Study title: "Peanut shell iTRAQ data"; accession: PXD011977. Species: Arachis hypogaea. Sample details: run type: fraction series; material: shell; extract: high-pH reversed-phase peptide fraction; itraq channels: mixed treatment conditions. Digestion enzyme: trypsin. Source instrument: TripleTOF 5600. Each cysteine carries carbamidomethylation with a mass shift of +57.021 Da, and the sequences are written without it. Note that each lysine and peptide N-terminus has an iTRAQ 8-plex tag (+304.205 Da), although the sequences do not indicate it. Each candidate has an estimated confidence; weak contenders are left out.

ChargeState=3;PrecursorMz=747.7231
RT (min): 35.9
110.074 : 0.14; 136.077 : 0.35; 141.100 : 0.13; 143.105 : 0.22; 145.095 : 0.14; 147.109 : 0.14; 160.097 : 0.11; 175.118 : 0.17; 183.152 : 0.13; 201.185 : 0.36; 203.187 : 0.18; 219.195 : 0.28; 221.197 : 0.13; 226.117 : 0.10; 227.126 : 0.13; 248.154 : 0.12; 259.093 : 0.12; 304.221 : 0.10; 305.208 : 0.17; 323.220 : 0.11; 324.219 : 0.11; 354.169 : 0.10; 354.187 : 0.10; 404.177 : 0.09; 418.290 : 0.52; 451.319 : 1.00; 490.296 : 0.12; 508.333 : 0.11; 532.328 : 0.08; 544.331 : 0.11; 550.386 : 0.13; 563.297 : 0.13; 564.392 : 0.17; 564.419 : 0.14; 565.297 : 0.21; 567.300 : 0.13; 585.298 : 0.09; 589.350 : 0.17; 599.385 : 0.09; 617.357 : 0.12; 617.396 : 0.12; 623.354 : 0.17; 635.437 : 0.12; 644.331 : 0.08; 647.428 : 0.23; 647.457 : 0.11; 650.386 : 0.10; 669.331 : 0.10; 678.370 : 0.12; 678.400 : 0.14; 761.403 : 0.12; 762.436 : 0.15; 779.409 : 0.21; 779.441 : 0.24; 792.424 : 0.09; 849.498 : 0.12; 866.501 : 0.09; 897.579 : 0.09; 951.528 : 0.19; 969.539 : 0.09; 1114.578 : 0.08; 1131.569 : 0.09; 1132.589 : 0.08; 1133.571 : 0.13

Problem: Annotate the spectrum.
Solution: 451.319 is y(1) +K | 550.386 is y(2) +V | 647.428 is y(3) +P | 324.219 is y(3) 2+ | 849.498 is y(5) +SD | 418.290 is b(1) +I | 969.539 is b(6) | 1132.589 is b(7) +Y | 951.528 is b(6)-H2O | 1114.578 is b(7)-H2O | 136.077 is imm(Y) | 305.208 is intact tag

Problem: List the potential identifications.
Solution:
1) IPFYGSYMESDPVK	99%

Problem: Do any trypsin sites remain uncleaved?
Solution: The peptide contains none.

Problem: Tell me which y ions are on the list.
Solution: y1, y2, y3 and y5.

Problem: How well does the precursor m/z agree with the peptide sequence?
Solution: Error -7.8 ppm vs. calculated m/z 747.7289.

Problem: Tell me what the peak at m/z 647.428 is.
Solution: The peak at m/z 647.428 is the ion y(3), which here means the last 3 residues (PVK), charge 1+.